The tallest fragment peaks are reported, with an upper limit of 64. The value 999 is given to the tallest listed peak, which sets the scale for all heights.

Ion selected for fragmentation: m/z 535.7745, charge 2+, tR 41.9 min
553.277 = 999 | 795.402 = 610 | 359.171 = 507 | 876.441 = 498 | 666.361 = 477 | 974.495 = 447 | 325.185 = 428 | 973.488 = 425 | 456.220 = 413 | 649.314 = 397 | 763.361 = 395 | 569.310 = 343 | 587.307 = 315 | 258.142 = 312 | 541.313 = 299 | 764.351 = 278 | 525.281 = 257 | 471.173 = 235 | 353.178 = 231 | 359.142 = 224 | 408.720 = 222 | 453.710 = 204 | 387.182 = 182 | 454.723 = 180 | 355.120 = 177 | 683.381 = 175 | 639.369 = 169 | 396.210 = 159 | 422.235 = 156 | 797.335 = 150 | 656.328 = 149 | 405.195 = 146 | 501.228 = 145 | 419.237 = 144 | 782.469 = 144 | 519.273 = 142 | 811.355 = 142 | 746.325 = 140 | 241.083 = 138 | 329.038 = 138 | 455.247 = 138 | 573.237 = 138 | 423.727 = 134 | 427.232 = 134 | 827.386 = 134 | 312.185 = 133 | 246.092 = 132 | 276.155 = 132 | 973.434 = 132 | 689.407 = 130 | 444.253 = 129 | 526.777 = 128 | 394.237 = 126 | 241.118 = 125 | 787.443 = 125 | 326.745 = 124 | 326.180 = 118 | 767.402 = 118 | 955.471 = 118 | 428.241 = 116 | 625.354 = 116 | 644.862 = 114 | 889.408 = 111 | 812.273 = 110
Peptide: PPINMIEEK
Assignment confidence: firm
Alternative assignments: none
Modifications: none | Precursor error: -12.4 ppm | Share of listed intensity explained: 50% | Measured neutral mass: 1069.534 Da | Order not shown by the fragments: E8-K9
Matched peaks:
258.142	y2-H2O
276.155	y2
325.185	int. PIN
359.171	int. INM
387.182	y3-H2O
405.195	y3
422.235	b4
525.281	a5
526.777	precursor-H2O(2+)
553.277	b5
569.310	int. PINMI
649.314	y5
666.361	b6
746.325	y6-NH3
763.361	y6
767.402	a7
795.402	b7
876.441	y7
973.488	y8
974.495	y8 13C

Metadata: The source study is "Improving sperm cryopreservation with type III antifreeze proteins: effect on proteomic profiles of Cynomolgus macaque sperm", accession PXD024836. Conditions of this sample: organism: Macaca fascicularis; material: sperm. Protease used: trypsin. The instrument used was timsTOF Pro.